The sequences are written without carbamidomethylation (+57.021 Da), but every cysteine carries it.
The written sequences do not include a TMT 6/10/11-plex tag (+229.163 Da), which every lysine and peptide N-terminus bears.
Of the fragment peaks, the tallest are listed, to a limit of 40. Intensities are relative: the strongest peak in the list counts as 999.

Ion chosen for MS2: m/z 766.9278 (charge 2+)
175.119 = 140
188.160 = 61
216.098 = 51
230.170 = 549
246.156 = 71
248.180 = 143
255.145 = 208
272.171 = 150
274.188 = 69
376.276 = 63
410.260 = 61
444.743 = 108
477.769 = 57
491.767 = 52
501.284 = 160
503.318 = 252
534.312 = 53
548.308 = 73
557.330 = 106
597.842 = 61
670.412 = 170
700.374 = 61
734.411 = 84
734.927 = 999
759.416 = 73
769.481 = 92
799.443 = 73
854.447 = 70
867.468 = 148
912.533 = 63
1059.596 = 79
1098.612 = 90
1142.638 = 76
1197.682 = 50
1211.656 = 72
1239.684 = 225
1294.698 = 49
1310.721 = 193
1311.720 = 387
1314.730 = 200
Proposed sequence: PM(ox)FIVNTNVPR
Certainty: high, 90%
Molecular formula: C66[13C]4H114N17[15N]O18S; Precursor error: +1.7 ppm; Cleavages seen: 6 of 10; Species: Homo sapiens; Precursor neutral mass: 1531.841 Da; Order not shown by the fragments: P1-M2, N6-V9
Peak identities: 734.927 -> prec-CH4SO²⁺ | 230.170 -> whole tag | 255.145 -> y2-NH3 | 670.412 -> b4-CH4SO | 272.171 -> y2 | 175.119 -> y1 | 557.330 -> b3-CH4SO | 769.481 -> b5-CH4SO | 1098.612 -> b8-CH4SO | 734.411 -> b4 | 1059.596 -> y9 | 1142.638 -> y10-CH4SO | 799.443 -> y7 | 912.533 -> y8 | 410.260 -> b2-CH4SO | 700.374 -> y6 | 1197.682 -> b9-CH4SO

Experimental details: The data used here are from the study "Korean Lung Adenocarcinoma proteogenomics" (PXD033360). Sample source (organism): Homo sapiens. Sample conditions: material: lung tissue; clinical group: never-smoker lung adenocarcinoma without EGFR or ALK alteration; extract: tryptic peptides, high-pH reversed-phase fraction, global proteome; fraction: 4. The sample was digested using trypsin. Run on Q Exactive, fragmented with HCD.